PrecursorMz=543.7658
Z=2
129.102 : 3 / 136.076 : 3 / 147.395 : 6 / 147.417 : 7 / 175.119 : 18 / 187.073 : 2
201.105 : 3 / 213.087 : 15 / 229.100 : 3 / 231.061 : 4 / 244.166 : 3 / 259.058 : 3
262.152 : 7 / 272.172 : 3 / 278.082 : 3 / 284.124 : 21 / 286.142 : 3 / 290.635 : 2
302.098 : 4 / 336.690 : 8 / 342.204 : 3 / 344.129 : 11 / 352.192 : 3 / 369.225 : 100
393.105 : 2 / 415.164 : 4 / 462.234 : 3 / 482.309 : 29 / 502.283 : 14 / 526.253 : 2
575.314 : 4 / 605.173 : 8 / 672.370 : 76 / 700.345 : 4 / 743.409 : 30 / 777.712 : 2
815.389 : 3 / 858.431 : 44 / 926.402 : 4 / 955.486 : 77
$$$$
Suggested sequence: MPDAPLAESR
Match confidence: confident, 99%
Theoretical neutral mass: 1085.5175 Da | Precursor error: -0.5 ppm | Intensity explained: 60% | Backbone bonds with an ion: 8 of 9 | Protein match: Uncharacterized protein LOC113501809 (LOC113501809, A0A7E5WFE7) | Species: Trichoplusia ni | Measured neutral mass: 1085.517 Da | Order not fixed by the main ion series: A7-E8
Peaks accounted for:
175.12,y1
187.07,DA internal
201.11,a2
213.09,PD internal
229.10,b2
262.15,y2
284.12,PDA internal
336.69,y6(2+)
344.13,b3
415.16,b4
462.23,y4
575.31,y5
672.37,y6
743.41,y7
858.43,y8
955.49,y9

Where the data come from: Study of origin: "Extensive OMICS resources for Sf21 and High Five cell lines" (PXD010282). Organisms in this study: Spodoptera frugiperda and Trichoplusia ni. The sample: strain: High Five; material: cells; extract: tryptic peptides, high pH reversed-phase prefractionated; method: MaxQuant Andromeda peak list, HCD FTMS. Enzymatic digestion was performed using trypsin. Peaks come from MaxQuant's processed lists, in which most multiply charged fragments are given as 1+.